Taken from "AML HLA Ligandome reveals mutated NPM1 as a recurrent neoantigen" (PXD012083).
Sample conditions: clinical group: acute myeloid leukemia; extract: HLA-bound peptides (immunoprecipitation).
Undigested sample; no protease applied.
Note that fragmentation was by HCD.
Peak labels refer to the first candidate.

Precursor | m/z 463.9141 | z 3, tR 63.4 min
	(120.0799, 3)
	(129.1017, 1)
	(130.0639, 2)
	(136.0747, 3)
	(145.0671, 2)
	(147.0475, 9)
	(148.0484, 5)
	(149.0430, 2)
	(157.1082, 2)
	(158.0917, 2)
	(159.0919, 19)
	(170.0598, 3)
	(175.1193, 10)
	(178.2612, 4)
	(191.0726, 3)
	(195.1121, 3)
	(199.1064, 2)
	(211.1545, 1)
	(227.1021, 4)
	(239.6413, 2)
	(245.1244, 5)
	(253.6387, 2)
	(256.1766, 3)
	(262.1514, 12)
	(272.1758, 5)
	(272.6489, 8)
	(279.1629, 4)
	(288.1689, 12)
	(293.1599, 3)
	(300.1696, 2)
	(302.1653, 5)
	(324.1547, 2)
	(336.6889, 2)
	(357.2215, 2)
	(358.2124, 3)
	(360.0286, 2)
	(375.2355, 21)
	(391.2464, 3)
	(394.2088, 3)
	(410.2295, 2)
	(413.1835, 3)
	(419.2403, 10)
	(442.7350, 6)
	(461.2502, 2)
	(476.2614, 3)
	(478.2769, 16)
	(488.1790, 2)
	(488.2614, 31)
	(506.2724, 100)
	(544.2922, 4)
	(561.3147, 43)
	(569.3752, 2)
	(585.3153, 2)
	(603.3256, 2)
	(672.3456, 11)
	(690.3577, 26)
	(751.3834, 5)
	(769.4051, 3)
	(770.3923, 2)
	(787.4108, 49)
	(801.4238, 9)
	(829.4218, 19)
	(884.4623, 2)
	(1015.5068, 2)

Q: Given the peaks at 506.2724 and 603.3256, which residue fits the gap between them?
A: The distance between the peaks is 97.0532, which fits the residue mass of proline (P), 97.0528.

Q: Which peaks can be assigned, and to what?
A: 120.0799 b2-NH3++ | 136.0747 imm Y | 157.1082 y1-H2O | 158.0917 y1-NH3 | 159.0919 imm W | 175.1193 y1 | 195.1121 int(PP) | 199.1064 int(PE-CO) | 227.1021 int(PE) | 245.1244 y2-NH3 | 253.6387 b4++ | 256.1766 b2 | 262.1514 y2 | 272.1758 int(WI-CO) | 272.6489 y4-NH3++ | 293.1599 b5-H2O++ | 300.1696 int(WI) | 302.1653 b5++ | 324.1547 int(PPE) | 357.2215 y3-H2O | 358.2124 y3-NH3 | 375.2355 y3 | 391.2464 a3 | 394.2088 y6++ | 413.1835 int(PEW) | 419.2403 b3 | 442.7350 y7++ | 478.2769 a4 | 488.2614 b4-H2O | 506.2724 b4 | 544.2922 y4-NH3 | 561.3147 y4 | 585.3153 b5-H2O | 603.3256 b5 | 672.3456 y5-H2O | 690.3577 y5 | 769.4051 y6-H2O | 787.4108 y6 | 801.4238 a7 | 829.4218 b7 | 884.4623 y7 | 1015.5068 b8

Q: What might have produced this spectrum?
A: {"RVYSPPEWISR": 0.99}

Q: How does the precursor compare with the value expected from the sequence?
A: The error is +0.3 ppm relative to the theoretical m/z of 463.9140.

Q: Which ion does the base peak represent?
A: The peak at m/z 506.2724 comes from b4, that is, the first 4 residues (RVYS), charge 1+.

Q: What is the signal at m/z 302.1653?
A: The peak at m/z 302.1653 is assigned to b5++, which represents the first 5 residues (RVYSP), charge 2+.